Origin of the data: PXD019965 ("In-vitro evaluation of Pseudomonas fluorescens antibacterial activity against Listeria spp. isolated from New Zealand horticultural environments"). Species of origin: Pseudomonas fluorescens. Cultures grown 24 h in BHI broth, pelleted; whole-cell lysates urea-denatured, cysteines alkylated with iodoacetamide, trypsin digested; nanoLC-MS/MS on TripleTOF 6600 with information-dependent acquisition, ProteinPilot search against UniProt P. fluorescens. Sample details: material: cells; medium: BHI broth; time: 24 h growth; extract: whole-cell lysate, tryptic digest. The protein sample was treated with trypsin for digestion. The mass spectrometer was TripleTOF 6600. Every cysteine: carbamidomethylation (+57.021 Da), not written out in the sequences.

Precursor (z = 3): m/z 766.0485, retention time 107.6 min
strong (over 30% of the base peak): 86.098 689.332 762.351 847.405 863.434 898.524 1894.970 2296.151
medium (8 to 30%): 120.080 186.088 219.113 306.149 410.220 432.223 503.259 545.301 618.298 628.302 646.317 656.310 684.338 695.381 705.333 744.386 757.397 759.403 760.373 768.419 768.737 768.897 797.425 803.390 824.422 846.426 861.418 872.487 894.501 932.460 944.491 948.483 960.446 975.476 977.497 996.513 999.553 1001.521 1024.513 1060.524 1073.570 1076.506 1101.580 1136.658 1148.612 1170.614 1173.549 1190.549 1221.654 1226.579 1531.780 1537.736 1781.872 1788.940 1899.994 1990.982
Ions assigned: y(4) at 503.259, y(5) +W at 689.332, y(6) +A at 760.373, y(7) +S at 847.405, y(8) +Q at 975.476, y(9) +T at 1076.506, y(10) +N at 1190.549, y(13) +SFL at 1537.736, y(18) at 1990.982, b(2) +AF at 219.113, b(3) +S at 306.149, b(7) at 646.317, b(8) +L at 759.403, b(9) +S at 846.426, y(10)-NH3 at 1173.549, b(7)-H2O at 628.302, imm. L/I at 86.098, imm. F at 120.080
Sequences that fit:
1) AFSPGSVLSFLNTQSAWEQAR (prob. 0.99)
Calculated mass: 2295.1284 Da
Share of listed intensity explained: 33%
Precursor neutral mass: 2295.124 Da